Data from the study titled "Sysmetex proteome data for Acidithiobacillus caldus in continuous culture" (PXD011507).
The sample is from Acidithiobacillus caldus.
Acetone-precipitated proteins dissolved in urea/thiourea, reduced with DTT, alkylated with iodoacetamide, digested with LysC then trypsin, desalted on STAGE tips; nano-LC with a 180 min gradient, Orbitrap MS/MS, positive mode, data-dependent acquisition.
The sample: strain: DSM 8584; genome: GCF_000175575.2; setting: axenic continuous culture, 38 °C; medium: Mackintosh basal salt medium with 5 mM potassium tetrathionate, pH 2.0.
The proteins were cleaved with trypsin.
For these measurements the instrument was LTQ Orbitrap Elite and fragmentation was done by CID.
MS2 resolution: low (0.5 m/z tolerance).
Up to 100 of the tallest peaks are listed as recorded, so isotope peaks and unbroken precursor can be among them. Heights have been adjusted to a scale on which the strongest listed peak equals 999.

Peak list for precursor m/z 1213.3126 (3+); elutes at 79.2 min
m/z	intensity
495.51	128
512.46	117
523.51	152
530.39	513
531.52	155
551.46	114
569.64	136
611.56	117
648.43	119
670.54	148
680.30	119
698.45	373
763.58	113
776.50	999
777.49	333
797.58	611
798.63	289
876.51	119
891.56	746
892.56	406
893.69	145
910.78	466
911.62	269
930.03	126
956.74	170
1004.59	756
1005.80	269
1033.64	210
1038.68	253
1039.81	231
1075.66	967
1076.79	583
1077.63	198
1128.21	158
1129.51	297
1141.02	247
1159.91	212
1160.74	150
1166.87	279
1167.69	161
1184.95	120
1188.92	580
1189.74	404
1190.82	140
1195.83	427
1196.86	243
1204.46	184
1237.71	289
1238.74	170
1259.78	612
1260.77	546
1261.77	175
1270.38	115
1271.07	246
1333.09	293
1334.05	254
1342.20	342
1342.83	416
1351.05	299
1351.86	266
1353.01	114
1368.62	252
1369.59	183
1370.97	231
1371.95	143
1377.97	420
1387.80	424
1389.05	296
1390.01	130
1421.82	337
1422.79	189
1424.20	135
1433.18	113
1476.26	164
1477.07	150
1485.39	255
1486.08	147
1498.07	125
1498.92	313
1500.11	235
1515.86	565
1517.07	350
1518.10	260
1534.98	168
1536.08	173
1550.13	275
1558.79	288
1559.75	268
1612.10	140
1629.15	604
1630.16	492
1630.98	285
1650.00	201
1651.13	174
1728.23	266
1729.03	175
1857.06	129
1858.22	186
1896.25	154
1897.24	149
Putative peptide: (pyro)-QQIGIFSQAGSLPASALEEVIQQALALDMDQVRK [very likely, 90%]
Molecular formula: C159H261N43O52S; Calculated monoisotopic mass: 3636.8821 Da; Bonds covered: 15 of 33; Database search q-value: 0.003; From protein: Thioredoxin (BAE27_10445, A0A1E7YL84); Location: 80-113; Species: Acidithiobacillus caldus; Precursor neutral mass: 3636.916 Da; Order not shown by the fragments: Q1-I5, S7-A9, G10-A14, S15-E18, E19-V20, M29-D30, Q31-K34
Peak identities: 512.46 y4-H2O, 523.51 b5, 530.39 y4, 531.52 y4 isotope, 670.54 b6, 776.50 y6, 777.49 y6 isotope, 891.56 y7, 892.56 y7 isotope, 1004.59 y8, 1075.66 y9, 1076.79 y9 isotope, 1129.51 y20++, 1188.92 y10, 1189.74 y10 isotope, 1259.78 y11, 1260.77 y11 isotope, 1342.20 y25++, 1387.80 y12, 1515.86 y13, 1629.15 y14, 1630.16 y14 isotope, 1857.06 y16